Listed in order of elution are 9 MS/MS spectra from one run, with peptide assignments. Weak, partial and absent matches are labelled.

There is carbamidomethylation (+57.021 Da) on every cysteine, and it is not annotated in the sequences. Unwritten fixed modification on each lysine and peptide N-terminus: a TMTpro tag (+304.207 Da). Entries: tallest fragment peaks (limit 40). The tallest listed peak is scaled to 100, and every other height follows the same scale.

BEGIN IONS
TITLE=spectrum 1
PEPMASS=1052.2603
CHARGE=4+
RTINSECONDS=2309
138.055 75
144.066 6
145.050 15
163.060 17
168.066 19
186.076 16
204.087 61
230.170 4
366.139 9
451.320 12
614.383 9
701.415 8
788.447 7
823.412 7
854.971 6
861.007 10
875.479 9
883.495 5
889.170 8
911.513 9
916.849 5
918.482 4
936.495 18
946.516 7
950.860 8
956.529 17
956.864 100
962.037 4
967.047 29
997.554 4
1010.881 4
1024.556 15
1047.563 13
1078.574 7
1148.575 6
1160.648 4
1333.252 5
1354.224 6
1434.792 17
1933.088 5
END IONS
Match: N[+1540.5285]NSIPDKQITASSSYK
Probability: 90%
Cleavages seen: 10 of 15 | Organism: Homo sapiens
Peak assignments: 451.320 (y1); 614.383 (y2); 701.415 (y3); 788.447 (y4); 875.479 (y5); 946.516 (y6); 1047.563 (y7); 1160.648 (y8); 861.007 (y10²⁺); 1933.088 (y12); 967.047 (y12²⁺); 138.055 (HexNAc fragment); 144.066 (HexNAc fragment); 168.066 (HexNAc-2H2O); 186.076 (HexNAc-H2O); 204.087 (HexNAc); 366.139 (HexHexNAc); 889.170 (Y0³⁺); 956.864 (Y1³⁺); 1024.556 (Y2³⁺); 1078.574 (Y3³⁺); 1333.252 (Y0²⁺); 1434.792 (Y1²⁺)

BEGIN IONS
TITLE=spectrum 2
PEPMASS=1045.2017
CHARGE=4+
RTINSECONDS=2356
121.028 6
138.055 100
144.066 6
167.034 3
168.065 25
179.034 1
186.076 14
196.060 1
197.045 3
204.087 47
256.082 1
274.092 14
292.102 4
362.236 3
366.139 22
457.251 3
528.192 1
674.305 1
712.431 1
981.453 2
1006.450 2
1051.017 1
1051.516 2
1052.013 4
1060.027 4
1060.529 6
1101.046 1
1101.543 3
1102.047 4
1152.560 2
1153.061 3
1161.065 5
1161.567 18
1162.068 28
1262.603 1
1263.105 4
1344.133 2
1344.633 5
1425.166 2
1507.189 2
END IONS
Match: GPPGVNGTQGFQGCPGQR with an N-glycan of about 2060 Da, composition not settled
Probability: 90%
Peak assignments: 457.251 (y4); 674.305 (y6); 1006.450 (y9); 362.236 (b1); 712.431 (b5); 138.055 (HexNAc fragment); 144.066 (HexNAc fragment); 168.065 (HexNAc-2H2O); 186.076 (HexNAc-H2O); 204.087 (HexNAc); 274.092 (NeuAc-H2O); 292.102 (NeuAc); 366.139 (HexHexNAc); 528.192 (Hex2HexNAc); 1161.065 (Y1²⁺); 1262.603 (Y2²⁺); 1263.105 (Y2²⁺ 13C)

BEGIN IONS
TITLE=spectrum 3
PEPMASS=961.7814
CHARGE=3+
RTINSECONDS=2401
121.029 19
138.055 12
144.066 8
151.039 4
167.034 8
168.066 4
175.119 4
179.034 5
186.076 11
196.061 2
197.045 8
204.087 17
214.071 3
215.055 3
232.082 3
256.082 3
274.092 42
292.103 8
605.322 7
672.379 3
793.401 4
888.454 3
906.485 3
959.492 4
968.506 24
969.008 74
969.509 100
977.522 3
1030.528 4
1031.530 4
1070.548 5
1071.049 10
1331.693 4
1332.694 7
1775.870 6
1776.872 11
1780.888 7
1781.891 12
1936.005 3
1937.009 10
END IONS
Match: GQDSTIAASEQQVAAR with O-linked sugar of composition HexNAc1Hex1NeuAc2 (+947.323 Da); the site is not settled
Probability: 90%
Peak assignments: 175.119 (y1); 672.379 (y6); 888.454 (y8); 959.492 (y9); 1030.528 (y10); 1331.693 (y13); 605.322 (b3); 793.401 (b5); 906.485 (b6); 977.522 (b7); 1031.530 (b8-NH3); 138.055 (HexNAc fragment); 144.066 (HexNAc fragment); 168.066 (HexNAc-2H2O); 186.076 (HexNAc-H2O); 204.087 (HexNAc); 274.092 (NeuAc-H2O); 292.103 (NeuAc); 968.506 (Y0²⁺); 1936.005 (Y0)

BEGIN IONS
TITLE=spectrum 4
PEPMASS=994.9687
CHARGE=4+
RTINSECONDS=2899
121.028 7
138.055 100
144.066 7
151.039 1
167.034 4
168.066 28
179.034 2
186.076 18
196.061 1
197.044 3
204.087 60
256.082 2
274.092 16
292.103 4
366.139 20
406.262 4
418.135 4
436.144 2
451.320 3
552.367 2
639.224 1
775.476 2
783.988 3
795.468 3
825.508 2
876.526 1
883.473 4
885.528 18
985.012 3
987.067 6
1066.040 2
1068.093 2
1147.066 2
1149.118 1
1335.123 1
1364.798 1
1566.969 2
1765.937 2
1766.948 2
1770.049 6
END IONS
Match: TPLTANITK plus an N-glycan near 2409 Da; its composition is open, taking the precursor as the M+1 isotope peak
Probability: 90%
Peak assignments: 451.320 (y1); 552.367 (y2); 406.262 (b1); 138.055 (HexNAc fragment); 144.066 (HexNAc fragment); 168.066 (HexNAc-2H2O); 186.076 (HexNAc-H2O); 204.087 (HexNAc); 274.092 (NeuAc-H2O); 292.103 (NeuAc); 366.139 (HexHexNAc); 783.988 (Y0²⁺); 885.528 (Y1²⁺); 987.067 (Y2²⁺); 1068.093 (Y3²⁺); 1149.118 (Y4²⁺); 1566.969 (Y0); 1770.049 (Y1)

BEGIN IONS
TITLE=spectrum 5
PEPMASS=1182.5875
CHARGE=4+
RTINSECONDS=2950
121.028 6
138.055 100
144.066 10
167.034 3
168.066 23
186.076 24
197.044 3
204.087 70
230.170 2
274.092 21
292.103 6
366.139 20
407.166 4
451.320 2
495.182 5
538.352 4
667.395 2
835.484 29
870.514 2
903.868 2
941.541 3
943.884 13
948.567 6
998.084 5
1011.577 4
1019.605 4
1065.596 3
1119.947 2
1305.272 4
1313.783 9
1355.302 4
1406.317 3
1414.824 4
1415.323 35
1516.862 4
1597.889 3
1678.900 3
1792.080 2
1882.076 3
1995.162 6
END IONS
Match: TQLAKN[+2100.7615]ETLALPAESK
Probability: 90%
Cleavages seen: 6 of 15 | Organism: Homo sapiens
Peak assignments: 451.320 (y1); 538.352 (y2); 667.395 (y3); 835.484 (y5); 948.567 (y6); 1019.605 (y7); 1792.080 (b11); 138.055 (HexNAc fragment); 144.066 (HexNAc fragment); 168.066 (HexNAc-2H2O); 186.076 (HexNAc-H2O); 204.087 (HexNAc); 274.092 (NeuAc-H2O); 292.103 (NeuAc); 366.139 (HexHexNAc); 943.884 (Y1³⁺); 1011.577 (Y2³⁺); 1065.596 (Y3³⁺); 1313.783 (Y0²⁺); 1415.323 (Y1²⁺); 1516.862 (Y2²⁺); 1597.889 (Y3²⁺); 1678.900 (Y4²⁺)

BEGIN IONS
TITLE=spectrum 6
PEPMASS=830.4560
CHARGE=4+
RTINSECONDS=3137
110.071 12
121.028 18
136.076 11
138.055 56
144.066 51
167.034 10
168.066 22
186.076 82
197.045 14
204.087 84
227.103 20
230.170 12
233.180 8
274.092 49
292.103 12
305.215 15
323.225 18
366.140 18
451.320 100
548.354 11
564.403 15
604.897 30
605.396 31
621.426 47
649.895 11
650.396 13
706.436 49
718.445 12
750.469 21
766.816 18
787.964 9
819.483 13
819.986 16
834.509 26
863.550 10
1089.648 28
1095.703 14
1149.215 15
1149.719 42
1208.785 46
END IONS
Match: KSATVIPEIEGIK plus O-linked sugar of composition HexNAc2Hex2NeuAc1 (+1021.360 Da), site not determined
Probability: 90%
Peak assignments: 451.320 (y1); 564.403 (y2); 621.426 (y3); 750.469 (y4); 863.550 (y5); 1089.648 (y7); 1095.703 (b5); 548.354 (b5²⁺); 1208.785 (b6); 604.897 (b6²⁺); 138.055 (HexNAc fragment); 144.066 (HexNAc fragment); 168.066 (HexNAc-2H2O); 186.076 (HexNAc-H2O); 204.087 (HexNAc); 274.092 (NeuAc-H2O); 292.103 (NeuAc); 366.140 (HexHexNAc); 1149.215 (Y0²⁺); 227.103 (int(PE)); 305.215 (cleaved tag); 605.396 (b6²⁺ 13C)

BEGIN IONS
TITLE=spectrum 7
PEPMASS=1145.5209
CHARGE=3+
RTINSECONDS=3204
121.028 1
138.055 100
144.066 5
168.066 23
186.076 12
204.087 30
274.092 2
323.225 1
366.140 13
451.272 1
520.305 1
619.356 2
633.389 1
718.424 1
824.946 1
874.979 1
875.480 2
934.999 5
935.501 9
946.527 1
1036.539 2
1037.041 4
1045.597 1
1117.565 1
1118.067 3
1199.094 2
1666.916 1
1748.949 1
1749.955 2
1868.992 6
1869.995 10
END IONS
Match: no confident match

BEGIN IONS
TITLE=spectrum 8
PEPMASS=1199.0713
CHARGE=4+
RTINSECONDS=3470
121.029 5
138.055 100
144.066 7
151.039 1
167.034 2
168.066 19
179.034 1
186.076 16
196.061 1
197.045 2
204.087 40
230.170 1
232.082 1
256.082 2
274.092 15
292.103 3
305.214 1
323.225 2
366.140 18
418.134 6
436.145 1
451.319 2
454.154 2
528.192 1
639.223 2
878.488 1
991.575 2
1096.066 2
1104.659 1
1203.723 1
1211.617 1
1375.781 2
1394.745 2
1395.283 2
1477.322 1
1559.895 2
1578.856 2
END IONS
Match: SLTQGSLIVGDLAPVN[+2042.7196]GTSQGK
Probability: 90%
Cleavages seen: 7 of 21 | Organism: Homo sapiens
Peak assignments: 451.319 (y1); 878.488 (b6); 991.575 (b7); 1104.659 (b8); 1203.723 (b9); 1375.781 (b11); 1559.895 (b13); 138.055 (HexNAc fragment); 144.066 (HexNAc fragment); 168.066 (HexNAc-2H2O); 186.076 (HexNAc-H2O); 204.087 (HexNAc); 274.092 (NeuAc-H2O); 292.103 (NeuAc); 366.140 (HexHexNAc); 528.192 (Hex2HexNAc); 1477.322 (Y1²⁺); 1578.856 (Y2²⁺); 305.214 (cleaved tag)

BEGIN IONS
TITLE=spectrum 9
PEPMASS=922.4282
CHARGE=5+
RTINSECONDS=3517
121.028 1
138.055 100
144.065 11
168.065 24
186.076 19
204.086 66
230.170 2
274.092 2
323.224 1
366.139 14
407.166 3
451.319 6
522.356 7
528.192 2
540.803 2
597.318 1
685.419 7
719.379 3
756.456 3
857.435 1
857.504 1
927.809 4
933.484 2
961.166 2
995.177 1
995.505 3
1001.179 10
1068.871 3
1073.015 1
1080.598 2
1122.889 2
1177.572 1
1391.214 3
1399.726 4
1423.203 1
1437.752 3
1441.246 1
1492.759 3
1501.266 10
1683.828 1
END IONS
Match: YELRVDLEDFENNTAYAK, glycosylated (about 1810 Da of glycan, composition uncertain)
Probability: 90%
Peak assignments: 451.319 (y1); 522.356 (y2); 685.419 (y3); 756.456 (y4); 857.504 (y5); 597.318 (b2); 1080.598 (b6); 540.803 (b6²⁺); 1437.752 (b9); 719.379 (b9²⁺); 857.435 (b11²⁺); 138.055 (HexNAc fragment); 144.065 (HexNAc fragment); 168.065 (HexNAc-2H2O); 186.076 (HexNAc-H2O); 204.086 (HexNAc); 366.139 (HexHexNAc); 528.192 (Hex2HexNAc); 933.484 (Y0³⁺); 1001.179 (Y1³⁺); 1068.871 (Y2³⁺); 1122.889 (Y3³⁺); 1399.726 (Y0²⁺); 1501.266 (Y1²⁺); 1683.828 (Y3²⁺)

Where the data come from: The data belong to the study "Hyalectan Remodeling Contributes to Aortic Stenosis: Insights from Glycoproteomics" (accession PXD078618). The origin of the sample is Homo sapiens. Digestion was done with trypsin. Fragmentation by HCD; spectra measured on Orbitrap Ascend.